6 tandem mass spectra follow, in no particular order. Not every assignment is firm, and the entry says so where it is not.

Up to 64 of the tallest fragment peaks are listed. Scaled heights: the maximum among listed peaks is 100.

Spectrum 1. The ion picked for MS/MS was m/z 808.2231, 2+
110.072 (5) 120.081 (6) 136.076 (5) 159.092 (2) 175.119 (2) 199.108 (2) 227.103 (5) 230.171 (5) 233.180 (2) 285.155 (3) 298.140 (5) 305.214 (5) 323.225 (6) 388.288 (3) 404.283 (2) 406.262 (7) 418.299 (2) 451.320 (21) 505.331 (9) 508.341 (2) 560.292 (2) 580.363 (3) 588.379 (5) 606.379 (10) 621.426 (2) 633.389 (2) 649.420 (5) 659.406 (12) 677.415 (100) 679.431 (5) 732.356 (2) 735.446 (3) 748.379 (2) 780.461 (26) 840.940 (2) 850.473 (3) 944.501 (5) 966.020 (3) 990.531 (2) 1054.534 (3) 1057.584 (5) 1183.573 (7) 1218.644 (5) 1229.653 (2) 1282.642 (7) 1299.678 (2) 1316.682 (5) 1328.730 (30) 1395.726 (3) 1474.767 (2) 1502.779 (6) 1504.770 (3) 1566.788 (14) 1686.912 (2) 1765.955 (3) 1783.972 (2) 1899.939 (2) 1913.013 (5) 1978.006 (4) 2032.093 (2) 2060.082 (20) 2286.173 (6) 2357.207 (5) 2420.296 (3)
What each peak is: no assignments
Sequence: no confident match
Neutral mass: 1614.432 Da

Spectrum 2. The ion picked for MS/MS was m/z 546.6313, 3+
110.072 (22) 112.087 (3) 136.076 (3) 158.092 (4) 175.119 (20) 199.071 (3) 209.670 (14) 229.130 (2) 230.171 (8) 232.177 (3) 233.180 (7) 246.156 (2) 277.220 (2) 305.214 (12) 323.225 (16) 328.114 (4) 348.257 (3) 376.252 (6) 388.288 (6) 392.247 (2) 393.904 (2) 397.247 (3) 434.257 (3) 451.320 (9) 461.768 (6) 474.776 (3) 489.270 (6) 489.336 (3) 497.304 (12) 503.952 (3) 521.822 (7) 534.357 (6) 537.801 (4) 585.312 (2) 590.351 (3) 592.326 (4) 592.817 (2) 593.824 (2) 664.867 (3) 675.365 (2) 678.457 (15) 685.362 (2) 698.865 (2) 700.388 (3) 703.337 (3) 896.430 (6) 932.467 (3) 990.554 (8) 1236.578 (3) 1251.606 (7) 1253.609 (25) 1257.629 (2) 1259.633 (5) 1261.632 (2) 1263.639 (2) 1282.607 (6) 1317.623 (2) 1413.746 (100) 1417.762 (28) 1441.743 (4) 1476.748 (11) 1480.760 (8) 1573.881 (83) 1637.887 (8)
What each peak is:
175.119	y1
246.156	y2
678.457	y3
397.247	y4++
461.768	y5++
593.824	y7++
158.092	y1-NH3
229.130	y2-NH3
585.312	y7-NH3++
896.430	b5-CH4SO
1637.887	parent
112.087	immonium R-NH3
136.076	immonium Y
305.214	tag ion
Sequence: [TMTpro]-M[Oxidation]YTEDK[TMTpro]AR (prob. 0.90)
Calculated mass: 1636.8740 Da | Backbone bonds with an ion: 6 of 7 | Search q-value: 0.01 | Protein: Acylphosphatase (ACYP2, A0A9F2MYT8) | Species: Python bivittatus | Neutral mass: 1636.872 Da

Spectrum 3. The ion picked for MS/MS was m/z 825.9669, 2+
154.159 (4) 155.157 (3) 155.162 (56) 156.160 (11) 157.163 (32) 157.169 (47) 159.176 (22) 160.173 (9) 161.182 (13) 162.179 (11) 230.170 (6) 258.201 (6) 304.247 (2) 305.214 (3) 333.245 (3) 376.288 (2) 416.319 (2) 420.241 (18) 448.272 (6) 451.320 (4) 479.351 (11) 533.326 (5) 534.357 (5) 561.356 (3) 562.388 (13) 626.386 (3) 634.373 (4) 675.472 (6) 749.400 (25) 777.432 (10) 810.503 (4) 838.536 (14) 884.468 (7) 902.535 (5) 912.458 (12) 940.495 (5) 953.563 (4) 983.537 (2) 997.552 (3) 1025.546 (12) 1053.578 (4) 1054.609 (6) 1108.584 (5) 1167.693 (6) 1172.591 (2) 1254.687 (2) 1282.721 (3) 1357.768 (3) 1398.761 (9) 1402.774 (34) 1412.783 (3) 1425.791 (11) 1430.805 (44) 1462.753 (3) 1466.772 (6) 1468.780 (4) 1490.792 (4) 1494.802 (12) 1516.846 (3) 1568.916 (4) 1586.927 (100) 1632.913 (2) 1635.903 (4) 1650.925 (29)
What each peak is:
451.320	y1
777.432	b4
940.495	b5
1053.578	b6
534.357	y2-CH4SO
810.503	y4-CH4SO
1650.925	parent
305.214	tag ion
Sequence: [TMTpro]-EITEYIM[Oxidation]K[TMTpro] (prob. 0.35)
Neutral mass: 1649.919 Da

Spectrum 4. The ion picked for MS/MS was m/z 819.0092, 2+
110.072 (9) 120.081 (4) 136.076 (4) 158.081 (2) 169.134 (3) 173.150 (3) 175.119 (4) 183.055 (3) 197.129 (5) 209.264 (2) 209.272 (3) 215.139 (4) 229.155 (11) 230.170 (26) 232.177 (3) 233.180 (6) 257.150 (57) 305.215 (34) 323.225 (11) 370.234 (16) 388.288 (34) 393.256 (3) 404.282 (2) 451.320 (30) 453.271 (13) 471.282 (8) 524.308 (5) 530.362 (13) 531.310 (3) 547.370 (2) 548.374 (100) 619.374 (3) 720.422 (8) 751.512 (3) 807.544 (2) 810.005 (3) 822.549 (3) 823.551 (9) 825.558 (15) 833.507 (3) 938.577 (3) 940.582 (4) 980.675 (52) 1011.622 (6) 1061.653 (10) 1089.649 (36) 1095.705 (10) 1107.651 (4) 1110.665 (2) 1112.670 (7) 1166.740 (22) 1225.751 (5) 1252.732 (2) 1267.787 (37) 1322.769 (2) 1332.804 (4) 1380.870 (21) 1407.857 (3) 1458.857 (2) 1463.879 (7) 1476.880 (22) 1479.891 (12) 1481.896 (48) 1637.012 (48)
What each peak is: no assignments
Sequence: not identified
Neutral mass: 1636.004 Da

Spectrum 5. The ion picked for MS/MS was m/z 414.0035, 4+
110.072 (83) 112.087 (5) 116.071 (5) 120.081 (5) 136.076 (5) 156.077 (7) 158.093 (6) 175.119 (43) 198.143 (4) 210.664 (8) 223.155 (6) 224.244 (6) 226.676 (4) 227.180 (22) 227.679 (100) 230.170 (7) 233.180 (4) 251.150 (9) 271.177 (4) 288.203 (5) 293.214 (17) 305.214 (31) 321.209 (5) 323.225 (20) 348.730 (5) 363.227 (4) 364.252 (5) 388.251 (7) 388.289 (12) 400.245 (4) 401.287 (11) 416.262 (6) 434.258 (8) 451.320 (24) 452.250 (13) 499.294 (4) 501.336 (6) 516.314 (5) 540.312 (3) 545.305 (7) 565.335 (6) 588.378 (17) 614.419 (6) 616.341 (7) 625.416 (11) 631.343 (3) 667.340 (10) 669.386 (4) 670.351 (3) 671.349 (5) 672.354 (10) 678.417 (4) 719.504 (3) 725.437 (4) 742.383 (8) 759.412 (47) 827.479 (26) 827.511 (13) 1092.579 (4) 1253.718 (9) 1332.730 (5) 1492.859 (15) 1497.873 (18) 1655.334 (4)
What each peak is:
451.320	y1
588.378	y2
725.437	y3
363.227	y3++
452.250	b1
565.335	b2
678.417	b3
501.336	b2-CH4SO
614.419	b3-CH4SO
110.072	immonium H
305.214	tag ion
Sequence: [TMTpro]-M[Oxidation]LLHLHHK[TMTpro] (prob. 0.80)
Neutral mass: 1651.985 Da

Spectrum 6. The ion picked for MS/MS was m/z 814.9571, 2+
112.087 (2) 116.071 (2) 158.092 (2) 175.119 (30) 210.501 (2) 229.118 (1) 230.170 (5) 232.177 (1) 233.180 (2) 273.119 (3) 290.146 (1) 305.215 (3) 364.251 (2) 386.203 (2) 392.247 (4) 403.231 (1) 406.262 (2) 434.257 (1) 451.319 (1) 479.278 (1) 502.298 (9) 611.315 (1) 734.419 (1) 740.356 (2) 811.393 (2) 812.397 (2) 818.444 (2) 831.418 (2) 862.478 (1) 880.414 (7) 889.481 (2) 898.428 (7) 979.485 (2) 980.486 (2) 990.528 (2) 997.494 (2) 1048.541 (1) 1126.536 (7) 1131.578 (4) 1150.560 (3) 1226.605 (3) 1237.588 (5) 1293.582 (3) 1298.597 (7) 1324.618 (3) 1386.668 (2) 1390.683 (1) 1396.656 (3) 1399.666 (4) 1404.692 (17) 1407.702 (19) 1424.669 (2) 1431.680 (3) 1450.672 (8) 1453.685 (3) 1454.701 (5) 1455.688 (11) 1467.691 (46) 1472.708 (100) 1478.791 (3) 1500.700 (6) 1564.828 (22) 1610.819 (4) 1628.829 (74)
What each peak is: no assignments
Sequence: unassigned
Neutral mass: 1627.900 Da

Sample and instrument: The sample material stems from Python bivittatus. Proteins were digested with trypsin. These spectra were measured on Q Exactive HF-X. The peak lists were processed by MaxQuant, which moves fragments of known charge to their 1+ m/z.